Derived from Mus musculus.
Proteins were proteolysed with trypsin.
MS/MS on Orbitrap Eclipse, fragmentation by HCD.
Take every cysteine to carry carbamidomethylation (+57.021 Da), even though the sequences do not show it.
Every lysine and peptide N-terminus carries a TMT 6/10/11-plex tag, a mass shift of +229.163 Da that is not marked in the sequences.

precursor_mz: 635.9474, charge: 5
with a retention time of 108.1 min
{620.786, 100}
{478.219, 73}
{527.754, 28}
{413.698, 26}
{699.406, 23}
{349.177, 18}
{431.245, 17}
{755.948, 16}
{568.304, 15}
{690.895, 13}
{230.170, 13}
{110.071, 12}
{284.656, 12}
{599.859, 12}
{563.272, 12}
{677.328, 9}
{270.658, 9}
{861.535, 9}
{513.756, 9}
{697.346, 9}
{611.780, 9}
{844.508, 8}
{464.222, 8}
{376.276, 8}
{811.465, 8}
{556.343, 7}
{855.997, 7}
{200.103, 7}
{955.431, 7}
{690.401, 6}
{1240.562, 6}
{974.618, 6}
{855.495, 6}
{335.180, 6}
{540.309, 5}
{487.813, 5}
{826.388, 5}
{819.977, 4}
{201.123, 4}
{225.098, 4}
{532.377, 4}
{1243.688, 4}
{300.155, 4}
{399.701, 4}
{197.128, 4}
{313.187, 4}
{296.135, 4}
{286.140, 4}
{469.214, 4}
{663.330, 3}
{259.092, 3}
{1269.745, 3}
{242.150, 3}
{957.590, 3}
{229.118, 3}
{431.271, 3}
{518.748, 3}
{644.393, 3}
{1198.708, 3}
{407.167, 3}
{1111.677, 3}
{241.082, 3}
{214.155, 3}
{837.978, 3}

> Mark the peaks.
376.276 → y(1) +K
532.377 → y(2) +R
861.535 → y(5) +TVE
431.271 → y(5)^2
974.618 → y(6) +I
487.813 → y(6)^2
1111.677 → y(7) +H
556.343 → y(7)^2
1198.708 → y(8) +S
599.859 → y(8)^2
1269.745 → y(9) +A
699.406 → y(10)^2 +Q
755.948 → y(11)^2 +I
819.977 → y(12)^2 +Q
855.495 → y(13)^2 +A
431.245 → b(2) +SN
568.304 → b(3) +H
284.656 → b(3)^2
697.346 → b(4) +E
349.177 → b(4)^2
826.388 → b(5) +E
413.698 → b(5)^2
955.431 → b(6) +E
478.219 → b(6)^2
527.754 → b(7)^2 +V
563.272 → b(8)^2 +A
1240.562 → b(9) +D
620.786 → b(9)^2
677.328 → b(10)^2 +L
644.393 → y(3)-NH3
844.508 → y(5)-NH3
957.590 → y(6)-NH3
690.401 → y(10)-H2O^2
690.895 → y(10)-NH3^2
811.465 → y(12)-NH3^2
469.214 → b(6)-H2O^2
518.748 → b(7)-H2O^2
611.780 → b(9)-H2O^2
540.309 → a(3)
200.103 → internal AQ
201.123 → internal TV
214.155 → internal QI-CO
225.098 → internal SH
229.118 → internal EV
241.082 → internal EE-H2O
242.150 → internal QI
259.092 → internal EE
286.140 → internal VAD
296.135 → internal ASH
300.155 → internal EVA
313.187 → internal LAQ
110.071 → imm. H
230.170 → tag ion
855.997 → y(13)^2 13C

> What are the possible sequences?
SNHEEEVADLLAQIQASHITVERK (prob. 99%)

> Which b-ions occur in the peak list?
b2, b3, b4, b5, b6, b7, b8, b9 and b10.